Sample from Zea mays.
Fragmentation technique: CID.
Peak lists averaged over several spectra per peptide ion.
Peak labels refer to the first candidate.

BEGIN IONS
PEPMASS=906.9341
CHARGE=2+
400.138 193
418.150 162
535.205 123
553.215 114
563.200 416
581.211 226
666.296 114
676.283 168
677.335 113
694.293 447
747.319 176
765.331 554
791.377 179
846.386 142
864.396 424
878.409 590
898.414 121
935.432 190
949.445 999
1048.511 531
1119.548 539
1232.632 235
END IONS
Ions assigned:
y7 677.34
y8 791.38
y9 878.41
y10 949.45
y11 1048.51
y12 1119.55
y13 1232.63
b4 418.15
b5 581.21
b6 694.29
b7 765.33
b8 864.40
b9 935.43
b4-18 400.14
b5-18 563.20
b6-18 676.28
b7-18 747.32
b8-18 846.39
a5 553.22
a6 666.30
p-17(2+) 898.41
Candidate: DSQSYLAVASNTSGSTPK
Certainty: 90%
Modifications: none
Formula: C75H121N21O31
Monoisotopic mass: 1811.8537 Da
Intensity explained: 98%
Cleavages seen: 8 of 17